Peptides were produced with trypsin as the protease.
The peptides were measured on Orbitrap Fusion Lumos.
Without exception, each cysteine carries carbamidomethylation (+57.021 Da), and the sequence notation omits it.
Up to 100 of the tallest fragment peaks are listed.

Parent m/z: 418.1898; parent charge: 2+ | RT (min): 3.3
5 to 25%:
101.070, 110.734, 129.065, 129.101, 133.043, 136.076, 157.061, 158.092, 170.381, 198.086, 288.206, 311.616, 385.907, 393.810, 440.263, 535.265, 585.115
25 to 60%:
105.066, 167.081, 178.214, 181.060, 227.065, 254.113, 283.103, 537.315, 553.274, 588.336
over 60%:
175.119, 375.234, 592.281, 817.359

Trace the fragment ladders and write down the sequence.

The precursor is at m/z 418.1898, its charge is 2+, and its neutral mass is 834.365 Da.

Reading from the C-terminal end, the y series starts at water plus a proton (19.018):
y1 175.119: +156.101 = R
y2 288.206: +113.087 = L/I
y3 375.234: +87.028 = S
y4 535.265: +160.031 = C(+57.02)
y5 592.281: +57.016 = G
Spacing between the final y ion and MH+: 243.09 = a gap, perhaps D + Q, or E + N, or G + W

Reading, N- to C-terminus: [243.09]GCSLR (unresolved stretches are given as masses). Any L could be I.

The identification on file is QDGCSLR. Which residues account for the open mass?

QD accounts for the 243.09 gap (calc. 243.086).
Calculated mass 834.365 Da; observed 834.365 Da.

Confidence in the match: confident
Annotated peaks: 375.234 y(3), 175.119 y(1), 592.281 y(5), 227.065 b(2)-NH3, 283.103 b(3)-H2O, 101.070 a(1), 133.043 imm(C(cam)), 288.206 y(2), 535.265 y(4), 158.092 y(1)-NH3